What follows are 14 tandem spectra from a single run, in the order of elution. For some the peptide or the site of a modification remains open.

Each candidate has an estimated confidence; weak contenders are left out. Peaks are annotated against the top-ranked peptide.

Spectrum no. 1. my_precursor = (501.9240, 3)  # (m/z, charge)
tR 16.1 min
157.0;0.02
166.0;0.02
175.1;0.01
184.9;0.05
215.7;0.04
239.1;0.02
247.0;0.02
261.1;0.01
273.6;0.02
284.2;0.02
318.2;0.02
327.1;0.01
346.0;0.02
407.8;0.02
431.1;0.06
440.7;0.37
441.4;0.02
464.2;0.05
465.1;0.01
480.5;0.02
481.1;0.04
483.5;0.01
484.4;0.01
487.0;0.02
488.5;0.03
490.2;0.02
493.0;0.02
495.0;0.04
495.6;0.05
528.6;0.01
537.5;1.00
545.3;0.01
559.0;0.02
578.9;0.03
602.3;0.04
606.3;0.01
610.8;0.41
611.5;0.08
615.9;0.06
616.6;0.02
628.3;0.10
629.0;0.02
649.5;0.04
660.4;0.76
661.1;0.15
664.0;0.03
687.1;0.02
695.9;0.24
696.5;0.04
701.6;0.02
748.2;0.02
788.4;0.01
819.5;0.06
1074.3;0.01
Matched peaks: 537.5 (y9 2+ or b10 2+), 660.4 (y11 2+ or y5), 610.8 (y10 2+), 440.7 (y11 3+), 695.9 (y12 2+), 628.3 (a6), 431.1 (b4), 184.9 (b2), 464.2 (y12 3+), 215.7 (y3 2+), 488.5 (y8 2+), 166.0 (y2 2+), 284.2 (b3)
Best hit: LAVM(+15.99)PQSTDDVRR - 0.99
Cleavages seen: 7 of 12 | Measured neutral mass: 1502.750 Da

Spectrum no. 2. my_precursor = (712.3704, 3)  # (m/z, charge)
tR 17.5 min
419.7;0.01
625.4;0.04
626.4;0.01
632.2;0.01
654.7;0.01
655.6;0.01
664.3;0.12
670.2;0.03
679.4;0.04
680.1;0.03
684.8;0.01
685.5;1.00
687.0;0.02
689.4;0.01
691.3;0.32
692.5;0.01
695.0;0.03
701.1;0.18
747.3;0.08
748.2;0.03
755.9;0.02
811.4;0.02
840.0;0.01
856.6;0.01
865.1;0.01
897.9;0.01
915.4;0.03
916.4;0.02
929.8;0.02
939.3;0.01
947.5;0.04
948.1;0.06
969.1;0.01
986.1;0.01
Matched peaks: 747.3 (b14-NH3 2+ or b14-H2O 2+), 947.5 (y17 2+), 625.4 (y5), 755.9 (b14 2+), 626.4 (y5 isotope)
Best hit: QITNNKRPITSAADM(+15.99)AM(+15.99)LK - 0.90
Cleavages seen: 2 of 18 | Measured neutral mass: 2134.089 Da

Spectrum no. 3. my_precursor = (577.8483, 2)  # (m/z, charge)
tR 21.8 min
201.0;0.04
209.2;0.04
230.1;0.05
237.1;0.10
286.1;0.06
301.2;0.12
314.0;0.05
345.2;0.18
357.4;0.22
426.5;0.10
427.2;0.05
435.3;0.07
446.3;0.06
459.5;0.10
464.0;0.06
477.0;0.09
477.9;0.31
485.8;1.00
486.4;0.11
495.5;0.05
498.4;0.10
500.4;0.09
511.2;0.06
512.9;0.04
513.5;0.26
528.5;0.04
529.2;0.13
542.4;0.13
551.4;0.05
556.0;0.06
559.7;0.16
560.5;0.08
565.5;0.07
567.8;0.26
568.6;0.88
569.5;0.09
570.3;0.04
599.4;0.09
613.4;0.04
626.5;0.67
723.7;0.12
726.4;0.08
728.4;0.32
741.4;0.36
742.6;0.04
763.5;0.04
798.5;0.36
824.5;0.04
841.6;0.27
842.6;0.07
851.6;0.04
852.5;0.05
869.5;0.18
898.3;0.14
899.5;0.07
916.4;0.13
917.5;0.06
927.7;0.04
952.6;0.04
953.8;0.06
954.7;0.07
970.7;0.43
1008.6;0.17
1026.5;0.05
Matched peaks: nothing assigned
Best hit: no confident match
Measured neutral mass: 1153.682 Da

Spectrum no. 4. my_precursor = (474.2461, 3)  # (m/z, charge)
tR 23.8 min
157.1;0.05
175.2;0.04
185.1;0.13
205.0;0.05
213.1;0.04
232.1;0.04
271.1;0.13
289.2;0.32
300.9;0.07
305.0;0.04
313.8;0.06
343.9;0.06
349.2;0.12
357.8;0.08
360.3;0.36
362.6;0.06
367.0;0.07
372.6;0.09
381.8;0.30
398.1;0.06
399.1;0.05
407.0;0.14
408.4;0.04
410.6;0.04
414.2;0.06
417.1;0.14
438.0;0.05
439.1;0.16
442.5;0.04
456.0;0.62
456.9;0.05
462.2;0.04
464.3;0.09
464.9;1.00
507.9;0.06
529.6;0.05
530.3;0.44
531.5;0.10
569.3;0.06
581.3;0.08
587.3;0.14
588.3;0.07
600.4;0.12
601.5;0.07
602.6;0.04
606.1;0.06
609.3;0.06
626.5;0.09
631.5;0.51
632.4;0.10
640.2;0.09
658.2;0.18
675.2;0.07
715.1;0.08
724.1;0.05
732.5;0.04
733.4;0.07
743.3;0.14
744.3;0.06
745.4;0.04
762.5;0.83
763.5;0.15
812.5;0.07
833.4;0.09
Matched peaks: 407.0 (b8 2+), 349.2 (b7 2+ or b3-H2O), 626.5 (b6), 581.3 (b11 2+), 812.5 (b8), 609.3 (y5), 362.6 (y6 2+), 313.8 (b6 2+), 462.2 (y4)
Best hit: RPITSAADM(+15.99)AMLK - 0.70; RPITSAADMAM(+15.99)LK - 0.20
Localization is not certain.
Measured neutral mass: 1419.716 Da

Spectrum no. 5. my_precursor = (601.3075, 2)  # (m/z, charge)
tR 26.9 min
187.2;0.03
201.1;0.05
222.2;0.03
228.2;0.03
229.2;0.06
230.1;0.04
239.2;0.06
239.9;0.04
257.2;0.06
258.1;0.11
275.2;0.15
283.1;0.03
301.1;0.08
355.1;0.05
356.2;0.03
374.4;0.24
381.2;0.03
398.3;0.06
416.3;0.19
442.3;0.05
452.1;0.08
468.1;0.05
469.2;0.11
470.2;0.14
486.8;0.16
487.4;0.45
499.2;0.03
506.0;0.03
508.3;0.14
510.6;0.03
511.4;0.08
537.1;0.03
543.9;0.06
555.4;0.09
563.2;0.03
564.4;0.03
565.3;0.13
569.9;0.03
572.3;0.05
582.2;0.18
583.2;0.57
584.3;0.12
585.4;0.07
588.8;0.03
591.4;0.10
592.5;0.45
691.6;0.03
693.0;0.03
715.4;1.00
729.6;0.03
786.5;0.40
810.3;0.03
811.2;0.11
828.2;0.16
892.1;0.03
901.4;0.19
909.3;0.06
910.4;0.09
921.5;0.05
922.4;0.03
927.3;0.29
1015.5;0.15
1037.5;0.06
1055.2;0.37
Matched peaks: nothing assigned
Best hit: no confident match
Measured neutral mass: 1200.600 Da

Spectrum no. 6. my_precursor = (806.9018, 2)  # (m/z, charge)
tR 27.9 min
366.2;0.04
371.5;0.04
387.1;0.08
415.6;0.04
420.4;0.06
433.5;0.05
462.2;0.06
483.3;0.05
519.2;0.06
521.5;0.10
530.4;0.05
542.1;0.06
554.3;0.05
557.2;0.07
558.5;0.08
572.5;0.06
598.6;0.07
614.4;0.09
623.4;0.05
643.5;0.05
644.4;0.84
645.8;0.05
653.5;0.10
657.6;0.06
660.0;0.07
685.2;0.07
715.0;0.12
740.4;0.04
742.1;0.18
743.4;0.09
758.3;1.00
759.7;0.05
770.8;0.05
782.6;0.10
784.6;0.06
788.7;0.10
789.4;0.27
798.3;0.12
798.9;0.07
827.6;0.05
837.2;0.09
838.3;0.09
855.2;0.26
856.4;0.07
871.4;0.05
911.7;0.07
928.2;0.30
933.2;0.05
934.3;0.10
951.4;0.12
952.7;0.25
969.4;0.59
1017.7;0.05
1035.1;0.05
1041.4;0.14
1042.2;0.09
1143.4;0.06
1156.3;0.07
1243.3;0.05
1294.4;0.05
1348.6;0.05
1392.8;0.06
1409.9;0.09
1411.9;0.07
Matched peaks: 758.3 (y7), 644.4 (y6), 969.4 (b10), 928.2 (y9), 855.2 (b9), 742.1 (b8), 1041.4 (y10), 715.0 (y14 2+), 951.4 (b10-H2O), 521.5 (y10 2+), 1042.2 (y10 isotope), 838.3 (b9-NH3), 837.2 (b9-H2O), 685.2 (b7), 856.4 (b9 isotope), 1156.3 (y11), 657.6 (y13 2+), 871.4 (y8), 1294.4 (b13)
Best hit: AINASDLGLNPNNDGK - 0.99
Cleavages seen: 9 of 15 | Measured neutral mass: 1611.789 Da

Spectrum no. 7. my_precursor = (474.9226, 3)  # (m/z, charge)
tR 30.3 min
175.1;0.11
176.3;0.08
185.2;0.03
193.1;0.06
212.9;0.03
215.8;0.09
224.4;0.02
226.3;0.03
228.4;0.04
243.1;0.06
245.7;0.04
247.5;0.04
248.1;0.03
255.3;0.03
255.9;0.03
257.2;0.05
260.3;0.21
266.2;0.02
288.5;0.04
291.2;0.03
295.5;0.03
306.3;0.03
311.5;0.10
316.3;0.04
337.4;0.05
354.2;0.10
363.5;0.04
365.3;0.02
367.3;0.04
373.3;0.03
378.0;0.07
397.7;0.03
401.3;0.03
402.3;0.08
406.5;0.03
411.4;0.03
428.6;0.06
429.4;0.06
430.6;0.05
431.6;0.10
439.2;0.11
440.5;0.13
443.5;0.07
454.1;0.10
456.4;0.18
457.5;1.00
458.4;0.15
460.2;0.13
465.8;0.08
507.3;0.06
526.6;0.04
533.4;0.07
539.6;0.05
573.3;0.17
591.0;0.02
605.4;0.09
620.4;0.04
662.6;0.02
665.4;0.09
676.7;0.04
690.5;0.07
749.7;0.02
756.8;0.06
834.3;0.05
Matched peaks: 260.3 (y2), 573.3 (b10-H2O 2+), 402.3 (y7 2+), 533.4 (y9 2+), 690.5 (y6), 620.4 (b5), 591.0 (y10 2+)
Best hit: NKDYVLTVDDLK - 0.60
Measured neutral mass: 1421.746 Da

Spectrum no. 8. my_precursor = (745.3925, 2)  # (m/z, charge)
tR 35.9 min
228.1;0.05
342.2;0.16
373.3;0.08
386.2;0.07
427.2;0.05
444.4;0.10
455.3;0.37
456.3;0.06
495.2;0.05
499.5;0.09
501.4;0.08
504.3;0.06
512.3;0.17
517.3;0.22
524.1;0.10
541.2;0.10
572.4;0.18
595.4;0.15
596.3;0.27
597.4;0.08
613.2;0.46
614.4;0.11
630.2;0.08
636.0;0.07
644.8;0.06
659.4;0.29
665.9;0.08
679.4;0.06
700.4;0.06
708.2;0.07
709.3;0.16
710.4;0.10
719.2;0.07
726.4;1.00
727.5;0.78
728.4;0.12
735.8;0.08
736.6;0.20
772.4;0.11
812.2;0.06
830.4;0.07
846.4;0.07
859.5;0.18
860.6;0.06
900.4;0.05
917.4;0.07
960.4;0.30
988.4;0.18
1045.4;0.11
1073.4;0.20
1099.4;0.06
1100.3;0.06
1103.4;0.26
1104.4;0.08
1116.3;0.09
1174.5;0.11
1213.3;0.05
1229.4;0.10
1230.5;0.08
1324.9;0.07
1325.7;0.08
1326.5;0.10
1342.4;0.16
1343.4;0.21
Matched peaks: 736.6 (p-H2O 2+), 342.2 (y3-NH3), 772.4 (y7), 1326.5 (b12-NH3), 1325.7 (b12-H2O), 846.4 (b7), 917.4 (b8), 700.4 (b6-H2O), 504.3 (b4-H2O), 900.4 (b8-NH3)
Best hit: MM(+15.99)QDVPKADVVIK - 0.25; M(+15.99)MQDVPKADVVIK - 0.15
Localization is not certain.
Measured neutral mass: 1488.770 Da

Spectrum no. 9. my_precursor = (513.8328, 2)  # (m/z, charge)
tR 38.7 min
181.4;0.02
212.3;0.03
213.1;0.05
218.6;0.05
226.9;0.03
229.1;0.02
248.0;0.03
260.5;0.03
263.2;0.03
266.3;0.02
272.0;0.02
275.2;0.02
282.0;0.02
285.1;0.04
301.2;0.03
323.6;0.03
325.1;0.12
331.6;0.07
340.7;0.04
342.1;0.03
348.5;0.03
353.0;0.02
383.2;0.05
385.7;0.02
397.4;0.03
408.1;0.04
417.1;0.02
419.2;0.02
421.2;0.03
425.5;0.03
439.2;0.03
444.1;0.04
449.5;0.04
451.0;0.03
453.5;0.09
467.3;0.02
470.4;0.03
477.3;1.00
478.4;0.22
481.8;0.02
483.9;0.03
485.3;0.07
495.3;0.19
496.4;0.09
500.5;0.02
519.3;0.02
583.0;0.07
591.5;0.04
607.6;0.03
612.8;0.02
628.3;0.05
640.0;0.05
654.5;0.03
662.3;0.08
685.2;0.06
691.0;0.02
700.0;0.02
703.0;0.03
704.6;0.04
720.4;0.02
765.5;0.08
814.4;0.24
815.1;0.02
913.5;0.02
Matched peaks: 814.4 (y8), 325.1 (b3-NH3), 213.1 (b2), 628.3 (y6), 444.1 (y4), 342.1 (b3), 913.5 (y9)
Best hit: IVEGLALLAK - 0.90
Cleavages seen: 5 of 9 | Measured neutral mass: 1025.651 Da

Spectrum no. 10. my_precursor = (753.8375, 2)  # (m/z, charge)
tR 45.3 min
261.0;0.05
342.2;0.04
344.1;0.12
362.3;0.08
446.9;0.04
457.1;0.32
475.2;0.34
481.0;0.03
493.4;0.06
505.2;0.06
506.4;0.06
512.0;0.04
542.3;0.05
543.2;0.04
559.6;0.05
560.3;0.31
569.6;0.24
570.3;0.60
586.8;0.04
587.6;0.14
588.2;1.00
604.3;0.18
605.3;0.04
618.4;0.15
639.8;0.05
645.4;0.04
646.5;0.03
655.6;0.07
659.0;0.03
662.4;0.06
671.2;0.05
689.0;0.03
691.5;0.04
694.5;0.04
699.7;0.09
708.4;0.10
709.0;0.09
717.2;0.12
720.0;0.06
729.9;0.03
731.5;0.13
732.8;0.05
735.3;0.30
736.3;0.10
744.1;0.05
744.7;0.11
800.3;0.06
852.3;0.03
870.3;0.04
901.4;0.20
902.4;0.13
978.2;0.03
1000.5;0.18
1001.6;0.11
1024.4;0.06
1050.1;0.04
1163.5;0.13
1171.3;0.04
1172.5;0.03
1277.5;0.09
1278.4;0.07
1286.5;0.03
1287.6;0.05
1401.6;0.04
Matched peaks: nothing assigned
Best hit: no peptide assigned
Measured neutral mass: 1505.660 Da

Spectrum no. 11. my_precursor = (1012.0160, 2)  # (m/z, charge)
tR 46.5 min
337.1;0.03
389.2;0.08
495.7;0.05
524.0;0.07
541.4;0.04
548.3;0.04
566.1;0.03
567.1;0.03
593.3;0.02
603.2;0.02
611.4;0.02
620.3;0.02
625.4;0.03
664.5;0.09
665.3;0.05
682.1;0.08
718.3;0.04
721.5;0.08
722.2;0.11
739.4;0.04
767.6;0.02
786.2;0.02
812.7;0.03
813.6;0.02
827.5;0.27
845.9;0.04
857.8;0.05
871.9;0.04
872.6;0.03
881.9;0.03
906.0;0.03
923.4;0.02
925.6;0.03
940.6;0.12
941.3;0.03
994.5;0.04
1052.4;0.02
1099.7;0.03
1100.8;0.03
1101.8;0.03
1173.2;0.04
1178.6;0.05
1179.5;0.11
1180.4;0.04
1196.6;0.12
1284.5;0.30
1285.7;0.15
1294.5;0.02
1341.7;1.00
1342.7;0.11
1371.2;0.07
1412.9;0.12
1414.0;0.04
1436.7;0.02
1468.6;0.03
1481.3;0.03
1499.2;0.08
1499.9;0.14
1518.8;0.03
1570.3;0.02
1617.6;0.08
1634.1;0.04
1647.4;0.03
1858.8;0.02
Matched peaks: 1341.7 (y12), 1284.5 (y11), 827.5 (y7), 1285.7 (y11 isotope), 1499.9 (y14), 1196.6 (b11), 940.6 (y8), 1412.9 (y13), 1179.5 (b11-NH3), 1342.7 (y12 isotope), 722.2 (b7-NH3), 664.5 (b6-H2O), 389.2 (y3), 721.5 (b7-H2O), 1617.6 (b15-NH3), 1178.6 (b11-H2O), 1414.0 (y13 isotope), 739.4 (b7), 1180.4 (b11-NH3 isotope), 1100.8 (y9), 1518.8 (b14-NH3), 593.3 (b5-H2O), 923.4 (b9), 1858.8 (b17-H2O), 611.4 (b5)
Best hit: VYNFSAGPSC(+57.02)LPLEVLEK - 0.90
Cleavages seen: 8 of 17 | Measured neutral mass: 2022.017 Da

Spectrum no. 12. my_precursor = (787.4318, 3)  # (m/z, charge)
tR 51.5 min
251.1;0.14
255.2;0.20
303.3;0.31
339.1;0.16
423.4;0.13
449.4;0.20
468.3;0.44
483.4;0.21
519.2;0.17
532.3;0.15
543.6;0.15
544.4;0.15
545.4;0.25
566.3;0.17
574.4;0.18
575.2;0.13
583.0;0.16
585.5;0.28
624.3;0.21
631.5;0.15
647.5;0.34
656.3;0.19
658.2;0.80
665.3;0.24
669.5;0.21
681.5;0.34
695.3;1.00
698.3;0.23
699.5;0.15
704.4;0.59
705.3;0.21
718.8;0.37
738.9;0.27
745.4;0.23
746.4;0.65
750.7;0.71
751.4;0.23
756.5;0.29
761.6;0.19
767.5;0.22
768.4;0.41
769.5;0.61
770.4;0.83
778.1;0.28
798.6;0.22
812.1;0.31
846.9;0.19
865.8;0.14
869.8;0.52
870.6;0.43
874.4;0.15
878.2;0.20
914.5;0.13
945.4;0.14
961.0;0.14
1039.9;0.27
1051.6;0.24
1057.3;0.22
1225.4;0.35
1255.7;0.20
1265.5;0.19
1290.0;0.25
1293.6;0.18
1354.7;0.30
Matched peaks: nothing assigned
Best hit: no reliable match
Measured neutral mass: 2359.274 Da

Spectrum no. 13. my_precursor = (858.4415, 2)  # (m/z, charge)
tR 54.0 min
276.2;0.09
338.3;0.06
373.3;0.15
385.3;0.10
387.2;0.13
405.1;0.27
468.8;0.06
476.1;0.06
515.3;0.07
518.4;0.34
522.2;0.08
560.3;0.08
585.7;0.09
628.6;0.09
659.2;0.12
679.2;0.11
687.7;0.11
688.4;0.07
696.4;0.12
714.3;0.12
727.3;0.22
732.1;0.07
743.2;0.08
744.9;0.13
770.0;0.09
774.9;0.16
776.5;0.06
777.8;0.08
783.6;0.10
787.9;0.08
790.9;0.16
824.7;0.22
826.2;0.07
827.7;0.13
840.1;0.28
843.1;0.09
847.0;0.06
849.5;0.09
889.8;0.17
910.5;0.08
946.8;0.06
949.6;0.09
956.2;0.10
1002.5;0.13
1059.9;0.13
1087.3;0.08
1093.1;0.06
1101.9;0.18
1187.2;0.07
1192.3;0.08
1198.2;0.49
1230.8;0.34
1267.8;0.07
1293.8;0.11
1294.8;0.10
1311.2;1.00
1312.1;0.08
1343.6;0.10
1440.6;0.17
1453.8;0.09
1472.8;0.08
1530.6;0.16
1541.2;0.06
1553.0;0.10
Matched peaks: 1230.8 (y10), 518.4 (y4), 405.1 (y3), 1101.9 (y9), 1440.6 (b12), 889.8 (y7), 373.3 (b3), 387.2 (y3-H2O), 1002.5 (y8), 827.7 (b7), 714.3 (b6), 696.4 (b6-H2O), 1293.8 (b11-H2O), 1343.6 (y11), 1294.8 (b11-H2O isotope), 849.5 (p-H2O 2+), 276.2 (y2), 1472.8 (y12)
Best hit: NEEIEVIEELLEEK - 0.90
Cleavages seen: 9 of 13 | Measured neutral mass: 1714.868 Da

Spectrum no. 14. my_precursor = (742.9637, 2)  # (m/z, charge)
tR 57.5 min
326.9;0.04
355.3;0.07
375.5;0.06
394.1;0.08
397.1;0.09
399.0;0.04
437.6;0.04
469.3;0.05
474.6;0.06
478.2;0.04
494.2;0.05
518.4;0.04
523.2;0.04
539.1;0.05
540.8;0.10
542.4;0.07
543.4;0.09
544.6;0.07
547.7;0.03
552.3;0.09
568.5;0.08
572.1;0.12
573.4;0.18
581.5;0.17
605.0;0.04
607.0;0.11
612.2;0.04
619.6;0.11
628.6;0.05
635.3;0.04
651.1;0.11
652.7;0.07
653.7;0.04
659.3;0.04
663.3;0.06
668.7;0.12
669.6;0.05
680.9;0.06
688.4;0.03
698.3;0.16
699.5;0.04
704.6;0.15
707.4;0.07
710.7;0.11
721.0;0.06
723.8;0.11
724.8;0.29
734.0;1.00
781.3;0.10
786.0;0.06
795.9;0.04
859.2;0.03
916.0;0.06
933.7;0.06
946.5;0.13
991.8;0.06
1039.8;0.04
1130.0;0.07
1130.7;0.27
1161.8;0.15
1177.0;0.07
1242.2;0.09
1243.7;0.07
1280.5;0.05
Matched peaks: 734.0 (p-H2O 2+), 1130.7 (y10), 704.6 (y6), 946.5 (y8), 781.3 (b7), 1243.7 (y11), 355.3 (b3), 494.2 (y4)
Best hit: QLILAEIPILSFK - 0.35
Measured neutral mass: 1483.913 Da

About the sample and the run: Organisms in this study: Acetobacterium wieringae and Anaerotignum neopropionicum DSM 3847. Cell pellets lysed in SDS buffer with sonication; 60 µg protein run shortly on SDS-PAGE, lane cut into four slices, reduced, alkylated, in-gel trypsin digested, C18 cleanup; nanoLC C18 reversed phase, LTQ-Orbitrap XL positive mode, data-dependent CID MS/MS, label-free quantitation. Sample conditions: strain: Acetobacterium wieringae strain JM + Anaerotignum neopropionicum DSM 3847; material: cell pellet; treatment: carbon monoxide with 20 mM acetate; medium: basal medium with 1 mM formate, 0.1 g/L yeast extract, 20 mM acetate, CO/N2/CO2 (50:30:20) headspace; time: day 15; extract: SDS lysate, in-gel trypsin digest; fraction: gel slice 3. Protein digestion was performed with trypsin. MS/MS fragmentation: CID. MS2 resolution: low (0.5 m/z tolerance).